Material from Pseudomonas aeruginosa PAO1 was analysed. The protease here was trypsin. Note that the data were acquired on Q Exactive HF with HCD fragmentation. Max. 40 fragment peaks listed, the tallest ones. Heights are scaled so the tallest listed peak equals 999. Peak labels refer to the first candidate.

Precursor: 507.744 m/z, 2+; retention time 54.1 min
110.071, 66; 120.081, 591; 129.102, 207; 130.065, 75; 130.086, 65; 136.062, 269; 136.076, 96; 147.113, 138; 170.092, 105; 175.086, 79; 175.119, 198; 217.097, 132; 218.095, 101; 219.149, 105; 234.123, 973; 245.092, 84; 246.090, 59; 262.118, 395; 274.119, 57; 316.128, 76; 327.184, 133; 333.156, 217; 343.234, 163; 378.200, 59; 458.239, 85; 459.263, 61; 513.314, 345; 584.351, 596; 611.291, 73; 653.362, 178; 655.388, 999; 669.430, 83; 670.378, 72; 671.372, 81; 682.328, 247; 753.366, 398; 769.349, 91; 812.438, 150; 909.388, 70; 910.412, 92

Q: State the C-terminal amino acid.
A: Arginine, symbol R.

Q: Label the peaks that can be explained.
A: {"120.081": "immonium F", "175.119": "y1", "234.123": "a2", "245.092": "b2-NH3", "262.118": "b2", "316.128": "b3-NH3", "333.156": "b3", "513.314": "y5-H3PO4", "584.351": "y6-H3PO4", "611.291": "y5", "655.388": "y7-H3PO4", "682.328": "y6", "753.366": "y7"}

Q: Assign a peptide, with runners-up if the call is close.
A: NFAAGS(+79.97)LVR [firm, 99%]

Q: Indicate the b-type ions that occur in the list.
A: b2 and b3.

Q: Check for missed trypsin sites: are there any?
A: No, none.

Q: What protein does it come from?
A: Phosphoribosylaminoimidazole-succinocarboxamide synthase (purC, Q9I4W0), residues 95 to 103.